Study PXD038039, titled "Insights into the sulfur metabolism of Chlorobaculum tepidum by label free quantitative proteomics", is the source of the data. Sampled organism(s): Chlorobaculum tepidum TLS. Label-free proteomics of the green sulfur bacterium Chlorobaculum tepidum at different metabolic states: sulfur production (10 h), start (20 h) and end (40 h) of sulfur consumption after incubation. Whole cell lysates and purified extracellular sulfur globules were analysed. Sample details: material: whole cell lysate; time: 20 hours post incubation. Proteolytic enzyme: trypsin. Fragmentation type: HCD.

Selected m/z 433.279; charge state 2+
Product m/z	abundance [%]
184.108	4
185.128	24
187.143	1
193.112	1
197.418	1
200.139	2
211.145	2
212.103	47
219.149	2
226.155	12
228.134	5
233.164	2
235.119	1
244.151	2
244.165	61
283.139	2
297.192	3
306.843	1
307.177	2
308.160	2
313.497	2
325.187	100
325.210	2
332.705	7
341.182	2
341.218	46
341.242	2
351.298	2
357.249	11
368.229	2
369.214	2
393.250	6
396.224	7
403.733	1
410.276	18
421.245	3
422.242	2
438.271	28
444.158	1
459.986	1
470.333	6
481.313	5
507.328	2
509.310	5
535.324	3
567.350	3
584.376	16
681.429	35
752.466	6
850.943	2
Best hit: IAPNLLPK, 0.99
PTMs: none | Calculated monoisotopic mass: 864.5433 Da | Bonds covered: 6 of 7 | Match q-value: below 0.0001 | Order not fixed by the main ion series: P7-K8
Ion assignments: 184.11 -> PN-28 internal, 185.13 -> b2, 200.14 -> NL-28 internal, 211.15 -> LP internal, 212.10 -> PN internal, 226.16 -> y2-18, 228.13 -> NL internal, 244.17 -> y2, 283.14 -> APN internal, 325.19 -> PNL internal, 332.71 -> y6-17^2, 341.22 -> y6^2, 357.25 -> y3, 368.23 -> a4, 396.22 -> b4, 438.27 -> PNLL internal, 470.33 -> y4, 481.31 -> a5, 509.31 -> b5, 535.32 -> PNLLP internal, 567.35 -> y5-17, 584.38 -> y5, 681.43 -> y6, 752.47 -> y7